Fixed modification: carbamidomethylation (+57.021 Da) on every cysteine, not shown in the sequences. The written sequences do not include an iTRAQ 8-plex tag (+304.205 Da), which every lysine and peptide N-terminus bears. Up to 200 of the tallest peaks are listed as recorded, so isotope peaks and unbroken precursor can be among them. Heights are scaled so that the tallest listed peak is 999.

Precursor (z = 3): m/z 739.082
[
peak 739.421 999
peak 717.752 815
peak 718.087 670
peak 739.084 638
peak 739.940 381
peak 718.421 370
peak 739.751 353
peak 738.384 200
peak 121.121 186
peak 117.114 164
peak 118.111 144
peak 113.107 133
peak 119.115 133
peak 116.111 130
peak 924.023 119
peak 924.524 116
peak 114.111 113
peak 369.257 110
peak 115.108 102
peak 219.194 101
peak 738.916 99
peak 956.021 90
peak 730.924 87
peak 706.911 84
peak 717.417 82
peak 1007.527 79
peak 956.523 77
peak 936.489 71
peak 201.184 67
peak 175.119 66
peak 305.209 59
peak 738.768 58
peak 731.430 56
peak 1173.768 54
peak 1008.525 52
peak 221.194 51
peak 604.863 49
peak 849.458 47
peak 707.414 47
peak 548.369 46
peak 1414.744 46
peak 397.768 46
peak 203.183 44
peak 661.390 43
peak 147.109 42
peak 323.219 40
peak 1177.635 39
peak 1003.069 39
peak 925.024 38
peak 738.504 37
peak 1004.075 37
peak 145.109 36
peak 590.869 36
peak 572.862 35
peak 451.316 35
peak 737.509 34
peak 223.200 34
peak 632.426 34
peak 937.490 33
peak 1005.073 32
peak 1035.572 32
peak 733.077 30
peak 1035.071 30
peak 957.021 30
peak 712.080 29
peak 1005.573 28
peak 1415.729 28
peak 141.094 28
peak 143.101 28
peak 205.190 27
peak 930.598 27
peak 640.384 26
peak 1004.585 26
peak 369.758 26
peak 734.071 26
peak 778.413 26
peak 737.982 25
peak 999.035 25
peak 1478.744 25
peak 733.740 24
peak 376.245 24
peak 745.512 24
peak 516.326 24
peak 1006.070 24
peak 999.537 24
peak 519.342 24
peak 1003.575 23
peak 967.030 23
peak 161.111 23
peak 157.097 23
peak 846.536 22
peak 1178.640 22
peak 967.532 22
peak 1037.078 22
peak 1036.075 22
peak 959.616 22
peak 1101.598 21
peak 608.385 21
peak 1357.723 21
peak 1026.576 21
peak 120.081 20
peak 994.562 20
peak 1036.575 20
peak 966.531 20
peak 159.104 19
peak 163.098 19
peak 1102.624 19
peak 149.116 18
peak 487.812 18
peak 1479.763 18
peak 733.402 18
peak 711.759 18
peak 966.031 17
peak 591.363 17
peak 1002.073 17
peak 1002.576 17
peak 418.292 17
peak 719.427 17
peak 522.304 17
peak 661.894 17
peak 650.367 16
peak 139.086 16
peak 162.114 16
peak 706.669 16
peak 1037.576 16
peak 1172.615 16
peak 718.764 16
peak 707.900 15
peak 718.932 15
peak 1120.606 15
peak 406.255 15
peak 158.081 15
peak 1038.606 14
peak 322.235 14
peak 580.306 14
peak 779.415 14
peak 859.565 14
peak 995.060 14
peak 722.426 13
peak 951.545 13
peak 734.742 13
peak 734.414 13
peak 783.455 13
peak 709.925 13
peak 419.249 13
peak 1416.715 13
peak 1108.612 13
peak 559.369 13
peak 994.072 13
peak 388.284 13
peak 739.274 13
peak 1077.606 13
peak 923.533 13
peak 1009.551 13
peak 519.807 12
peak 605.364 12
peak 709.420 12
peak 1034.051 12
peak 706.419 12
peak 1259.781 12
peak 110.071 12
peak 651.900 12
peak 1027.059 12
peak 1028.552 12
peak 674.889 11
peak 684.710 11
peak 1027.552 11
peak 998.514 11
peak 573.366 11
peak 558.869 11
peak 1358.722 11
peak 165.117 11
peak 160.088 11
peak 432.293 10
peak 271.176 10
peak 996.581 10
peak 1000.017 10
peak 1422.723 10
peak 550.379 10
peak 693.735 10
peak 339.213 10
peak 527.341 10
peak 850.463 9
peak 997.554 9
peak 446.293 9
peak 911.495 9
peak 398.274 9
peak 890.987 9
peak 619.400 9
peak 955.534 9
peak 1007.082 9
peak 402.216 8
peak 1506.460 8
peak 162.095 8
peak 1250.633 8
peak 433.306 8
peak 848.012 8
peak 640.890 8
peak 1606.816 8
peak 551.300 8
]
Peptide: KGPM[Oxidation]GLASAQQSFLR (99%)
PTMs: oxidation on M4; Molecular formula: C83[13C]14H163N27[15N]2O27S; Monoisotopic mass: 2214.2404 Da; Intensity explained: 60%; Organism: Phaeodactylum tricornutum; Measured neutral mass: 2214.224 Da; Residues the ladder does not order: F13-L14
Labelled peaks:
mz,ion
175.119,y1
522.304,y4
650.367,y5
778.413,y6
849.458,y7
936.489,y8
1007.527,y9
1120.606,y10
1177.635,y11
1478.744,y14
369.257,b1^2
397.768,b2^2
446.293,b3^2
1038.606,b4
519.807,b4^2
604.863,b6^2
640.384,b7^2
783.455,b10^2
890.987,b12^2
271.176,y2-NH3
580.306,y11-H2O^2
1357.723,y13-CH4SO
1414.744,y14-CH4SO
674.889,b8-H2O^2
955.534,b13-H2O^2
956.021,b13-NH3^2
717.752,prec-CH4SO^3
733.077,prec-H2O^3
733.402,prec-NH3^3
739.084,prec^3
113.107,reporter
114.111,reporter
115.108,reporter
116.111,reporter
117.114,reporter
118.111,reporter
119.115,reporter
121.121,reporter
369.758,b1^2 M+1
605.364,b6^2 M+1
640.890,b7^2 M+1
718.087,prec-CH4SO^3 M+1
718.421,prec-CH4SO^3 M+2
733.740,prec-NH3^3 M+1
734.071,prec-NH3^3 M+2
739.421,prec^3 M+1
739.751,prec^3 M+2
779.415,y6 M+1
850.463,y7 M+1
937.490,y8 M+1
956.523,b13-NH3^2 M+1
957.021,b13-NH3^2 M+2
1008.525,y9 M+1
1178.640,y11 M+1
1358.722,y13-CH4SO M+1

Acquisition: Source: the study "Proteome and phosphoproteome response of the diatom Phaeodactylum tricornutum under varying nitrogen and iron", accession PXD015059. Sample organism: Phaeodactylum tricornutum. Proteins were cut into peptides with trypsin. Source instrument: LTQ Orbitrap Velos.